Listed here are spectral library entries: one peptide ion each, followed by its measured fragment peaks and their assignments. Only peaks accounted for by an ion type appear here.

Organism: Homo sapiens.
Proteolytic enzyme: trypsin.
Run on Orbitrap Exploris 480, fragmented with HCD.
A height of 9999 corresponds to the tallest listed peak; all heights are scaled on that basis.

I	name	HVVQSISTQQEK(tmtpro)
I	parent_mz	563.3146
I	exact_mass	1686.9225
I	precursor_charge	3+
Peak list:
110.071 | 8675 <H immonium>
161.092 | 790 <ST-CO internal>
171.076 | 1451 <ST-H2O internal>
189.087 | 1354 <ST internal>
209.140 | 7558 <a2>
212.103 | 1370 <TQ-H2O internal>
228.134 | 804 <VQ internal>
230.113 | 1739 <TQ internal>
237.134 | 8044 <b2>
267.145 | 1394 <b5-H2O++>
281.679 | 829 <y2-H2O++>
305.214 | 2318 <cleaved tag>
318.192 | 3666 <b3-H2O>
336.203 | 3369 <b3>
345.709 | 1168 <y3-H2O++>
409.738 | 1059 <y4-H2O++>
451.320 | 9999 <y1>
464.261 | 3295 <b4>
533.283 | 4598 <b5-H2O>
551.293 | 5250 <b5>
580.362 | 6306 <y2>
646.367 | 2123 <b6-H2O>
664.378 | 1017 <b6>
691.394 | 2069 <y3-NH3>
708.421 | 2781 <y3>
733.399 | 1632 <b7-H2O>
819.453 | 1015 <y4-NH3>
Confidence: high, 99%

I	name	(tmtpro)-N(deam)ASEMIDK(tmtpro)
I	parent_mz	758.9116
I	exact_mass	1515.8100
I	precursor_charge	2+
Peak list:
305.214 | 4520 <cleaved tag>
420.241 | 9999 <b1>
451.319 | 6250 <y1>
491.278 | 1276 <b2>
566.346 | 2386 <y2>
578.311 | 800 <b3>
679.360 | 582 <a4>
679.431 | 1328 <y3>
707.352 | 2204 <b4>
810.399 | 622 <a5>
810.471 | 982 <y4>
838.393 | 2277 <b5>
951.478 | 1250 <b6>
1026.546 | 747 <y6>
1066.504 | 2086 <b7>
1097.583 | 2476 <y7>
Confidence: high, 99%